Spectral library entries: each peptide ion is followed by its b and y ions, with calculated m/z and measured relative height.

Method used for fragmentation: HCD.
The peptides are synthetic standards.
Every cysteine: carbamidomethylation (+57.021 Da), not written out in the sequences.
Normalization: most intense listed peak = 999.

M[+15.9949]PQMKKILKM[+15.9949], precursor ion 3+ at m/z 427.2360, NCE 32
166.053 999 y1
245.095 46 b2
260.662 88 y4^2+
294.148 562 y2
324.709 137 y5^2+
373.154 96 b3
388.757 53 y6^2+
407.232 664 y3
454.277 137 y7^2+
518.306 100 y8^2+
520.316 547 y4
557.827 88 b9^2+
566.833 639 y9^2+
648.411 220 y5
776.506 83 y6
907.547 108 y7

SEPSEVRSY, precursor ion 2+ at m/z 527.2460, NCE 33
182.081 24 y1
217.082 196 b2
269.113 18 y2
314.135 31 b3
370.682 4 y6^2+
419.209 999 y7^2+
425.214 46 y3
524.283 189 y4
653.325 250 y5
740.357 740 y6
785.379 7 b7
837.410 822 y7

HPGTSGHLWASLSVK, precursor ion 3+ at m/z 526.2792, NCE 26
147.113 101 y1
235.119 276 b2
246.181 30 y2
269.124 8 b6^2+
333.213 36 y3
337.654 418 b7^2+
394.196 231 b8^2+
395.727 13 y7^2+
446.297 15 y4
452.269 91 y8^2+
487.236 81 b9^2+
520.798 22 y9^2+
522.754 61 b10^2+
533.329 77 y5
537.242 106 b6
549.309 14 y10^2+
566.270 41 b11^2+
592.825 21 y11^2+
604.366 279 y6
622.812 35 b12^2+
643.349 38 y12^2+
666.328 61 b13^2+
671.859 384 y13^2+
674.300 204 b7
715.862 16 b14^2+
720.386 999 y14^2+
787.385 63 b8
790.446 504 y7
903.530 145 y8

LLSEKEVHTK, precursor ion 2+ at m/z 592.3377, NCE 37
147.113 200 y1
227.175 479 b2
248.160 439 y2
314.207 93 b3
371.216 110 y6^2+
385.219 593 y3
435.738 19 y7^2+
468.761 45 b8^2+
479.254 469 y8^2+
484.288 264 y4
519.285 24 b9^2+
535.796 296 y9^2+
613.330 313 y5
700.388 90 b6
741.425 392 y6
799.456 109 b7
870.468 164 y7
936.515 91 b8
957.500 999 y8
1070.584 143 y9

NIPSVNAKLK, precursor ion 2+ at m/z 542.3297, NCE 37
147.113 64 y1
228.134 133 b2
260.197 58 y2
325.187 8 b3
380.240 14 y7^2+
388.292 79 y3
428.766 425 y8^2+
459.329 75 y4
573.372 157 y5
672.440 158 y6
759.472 348 y7
856.525 999 y8

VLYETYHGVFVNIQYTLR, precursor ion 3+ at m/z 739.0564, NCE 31
175.119 229 y1
213.160 758 b2
288.203 113 y2
389.251 196 y3
397.232 34 y6^2+
482.232 30 b8^2+
552.314 648 y4
605.301 87 b10^2+
680.373 999 y5
723.896 370 y12^2+
793.457 442 y6
805.428 115 y13^2+
855.952 170 y14^2+
906.436 72 b7
907.500 837 y7
920.473 231 y15^2+
963.457 163 b8
1002.005 964 y16^2+
1006.568 335 y8
1058.547 241 y17^2+
1062.526 292 b9
1153.636 507 y9
1209.594 303 b10
1252.705 85 y10
1308.662 93 b11
1309.726 550 y11
1422.705 82 b12
1446.785 100 y12

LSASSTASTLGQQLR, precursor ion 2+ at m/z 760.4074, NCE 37
175.119 339 y1
201.123 260 b2
272.160 61 b3
288.203 106 y2
359.193 76 b4
416.262 126 y3
544.320 89 y4
601.342 668 y5
714.426 380 y6
815.473 400 y7
902.505 999 y8
973.543 802 y9
1074.590 490 y10
1161.622 443 y11
1248.654 355 y12
1319.691 135 y13
1406.723 59 y14

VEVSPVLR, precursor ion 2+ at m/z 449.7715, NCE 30
175.119 72 y1
229.118 604 b2
242.666 110 y4^2+
286.182 29 y5^2+
288.203 25 y2
328.187 40 b3
387.271 19 y3
415.219 14 b4
484.324 308 y4
571.356 495 y5
670.425 999 y6
799.467 260 y7

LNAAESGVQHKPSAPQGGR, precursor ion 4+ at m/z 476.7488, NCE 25
175.119 8 y1
228.134 321 b2
257.640 215 y5^2+
289.162 54 y3
299.171 76 b3
370.208 13 b4
385.201 78 y8^2+
417.220 40 y4
440.237 31 y13^3+
449.249 39 y9^2+
464.241 16 b14^3+
469.248 191 y14^3+
512.262 408 y15^3+
514.273 95 y5
517.778 76 y10^2+
535.941 410 y16^3+
559.620 999 y17^3+
581.807 58 y11^2+
586.283 77 b6
597.635 420 y18^3+
631.342 32 y12^2+
643.305 35 b7
659.852 90 y13^2+
695.857 19 b14^2+
703.368 182 y14^2+
767.890 132 y15^2+
769.395 97 y8
803.408 141 y16^2+

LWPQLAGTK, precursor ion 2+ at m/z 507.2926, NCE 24
147.113 4 y1
300.171 342 b2
305.182 6 y3
357.711 436 y7^2+
376.219 9 y4
450.751 42 y8^2+
489.303 17 y5
617.362 11 y6
709.403 2 b6
714.414 999 y7
900.494 5 y8

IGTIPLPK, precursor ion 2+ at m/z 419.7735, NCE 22
171.113 283 b2
244.166 193 y2
272.160 84 b3
357.250 69 y3
454.302 586 y4
567.386 87 y5
668.434 342 y6
725.456 999 y7

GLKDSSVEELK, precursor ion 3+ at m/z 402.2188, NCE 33
147.113 795 y1
171.113 136 b2
260.197 869 y2
299.208 28 b3
309.179 20 y5^2+
389.239 189 y3
414.235 190 b4
501.267 299 b5
517.772 31 y9^2+
518.282 999 y4
588.299 439 b6
617.350 212 y5
687.367 46 b7
704.383 67 y6
791.415 26 y7
906.441 37 y8

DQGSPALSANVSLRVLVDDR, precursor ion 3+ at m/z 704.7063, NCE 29
175.119 83 y1
244.093 216 b2
290.146 185 y2
301.114 112 b3
388.146 81 b4
643.365 25 y11^2+
678.883 38 y12^2+
722.399 184 y13^2+
778.941 135 y14^2+
814.460 98 y15^2+
854.473 36 b17^2+
862.986 999 y16^2+
906.502 109 y17^2+
935.013 462 y18^2+

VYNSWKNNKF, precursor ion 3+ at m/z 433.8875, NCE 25
166.086 190 y1
263.139 57 b2
294.181 48 y2
377.182 28 b3
408.224 61 y3
418.724 23 y6^2+
462.240 87 y7^2+
519.262 497 y8^2+
522.267 613 y4
600.793 999 y9^2+
650.362 68 y5
836.441 51 y6
923.473 92 y7
1037.516 17 y8